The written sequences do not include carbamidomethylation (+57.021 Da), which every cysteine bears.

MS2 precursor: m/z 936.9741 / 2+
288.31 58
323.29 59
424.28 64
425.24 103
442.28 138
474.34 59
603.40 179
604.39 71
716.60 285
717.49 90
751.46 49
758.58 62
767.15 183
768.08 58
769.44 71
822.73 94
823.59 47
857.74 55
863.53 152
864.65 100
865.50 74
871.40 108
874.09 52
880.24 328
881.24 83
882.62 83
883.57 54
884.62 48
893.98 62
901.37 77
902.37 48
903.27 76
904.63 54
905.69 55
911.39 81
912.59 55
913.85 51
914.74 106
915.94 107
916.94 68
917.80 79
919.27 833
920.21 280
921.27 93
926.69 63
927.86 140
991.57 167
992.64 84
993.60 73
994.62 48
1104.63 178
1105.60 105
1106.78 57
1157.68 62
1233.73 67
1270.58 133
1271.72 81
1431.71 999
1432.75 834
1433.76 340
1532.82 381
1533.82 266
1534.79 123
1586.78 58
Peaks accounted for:
288.31 → y2
474.34 → y4
603.40 → y5
863.53 → y7
991.57 → y8
1104.63 → y9
1233.73 → y10
1431.71 → y12
1532.82 → y13
767.15 → y13++
880.24 → y15++
442.28 → b4
769.44 → b7
1157.68 → b10
1270.58 → b11
323.29 → b3-H2O
424.28 → b4-H2O
425.24 → b4-NH3
751.46 → b7-H2O
716.60 → y12++ or y6
927.86 → parent-H2O++
604.39 → y5 isotope
864.65 → y7 isotope
992.64 → y8 isotope
1105.60 → y9 isotope
1271.72 → b11 isotope
1432.75 → y12 isotope
1533.82 → y13 isotope
Best candidate: NPETPTELQFIEADLR
Probability correct: 0.99
Alternative assignments: none
Mods: none
Monoisotopic mass: 1871.9265 Da
Precursor error: +3.8 ppm
Matched intensity: 59%
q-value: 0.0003
Protein: Nesprin-1 (Syne1, Q6ZWR6)
Residues: 2265-2280
Neutral mass: 1871.934 Da
Order not fixed by the main ion series: P2-E3, P5-T6, A13-D14, L15-R16

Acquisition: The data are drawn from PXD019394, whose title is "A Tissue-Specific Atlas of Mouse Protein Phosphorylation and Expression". Organism(s): Mus musculus. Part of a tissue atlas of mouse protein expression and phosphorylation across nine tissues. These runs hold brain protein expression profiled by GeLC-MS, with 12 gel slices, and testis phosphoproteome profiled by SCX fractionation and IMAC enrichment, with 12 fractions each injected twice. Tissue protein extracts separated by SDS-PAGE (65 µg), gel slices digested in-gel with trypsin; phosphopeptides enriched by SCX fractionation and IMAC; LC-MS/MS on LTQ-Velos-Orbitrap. Sample details: run type: fraction series; material: brain; extract: whole proteome, in-gel tryptic digest; fraction: 1. The proteins underwent trypsin digestion. Fragmentation mode: CID. Low-resolution MS/MS; allow 0.5 m/z on fragment masses.